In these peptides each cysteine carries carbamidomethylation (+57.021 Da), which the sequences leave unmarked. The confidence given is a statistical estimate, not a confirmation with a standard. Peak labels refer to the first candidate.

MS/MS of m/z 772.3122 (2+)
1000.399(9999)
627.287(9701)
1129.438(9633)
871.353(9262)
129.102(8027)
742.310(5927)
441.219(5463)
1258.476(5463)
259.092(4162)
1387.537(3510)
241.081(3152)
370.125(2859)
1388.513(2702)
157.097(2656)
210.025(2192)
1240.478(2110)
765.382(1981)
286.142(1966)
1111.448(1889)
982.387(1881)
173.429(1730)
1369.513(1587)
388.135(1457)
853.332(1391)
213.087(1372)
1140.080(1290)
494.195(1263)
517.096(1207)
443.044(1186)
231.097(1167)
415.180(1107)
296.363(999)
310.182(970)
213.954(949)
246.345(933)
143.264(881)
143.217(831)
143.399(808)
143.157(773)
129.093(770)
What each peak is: 129.102 a2; 157.097 b2; 231.097 int EE-28; 241.081 int EE-18; 259.092 int EE; 286.142 b3; 310.182 y2; 370.125 int EEE-18; 388.135 int EEE; 415.180 b4; 441.219 y3; 627.287 y5; 742.310 y6; 853.332 y7-18; 871.353 y7; 982.387 y8-18; 1000.399 y8; 1111.448 y9-18; 1129.438 y9; 1240.478 y10-18; 1258.476 y10; 1369.513 y11-18; 1387.537 y11
Likeliest peptide: GVEEEEEDGEMR(+6)E (99%)
Calculated monoisotopic mass: 1542.6087 Da; Error: +0.7 ppm; Bonds covered: 9 of 12; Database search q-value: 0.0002; Stretches of unproven order: G1-V2, G9-E10, R12-E13

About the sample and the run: The sample was prepared from Homo sapiens. Conditions of this sample: strain: HEK293T; material: cells; extract: FLAG pull-down of PP7-tagged RNA. Digestion: trypsin. MS/MS on Orbitrap Fusion, fragmentation by HCD.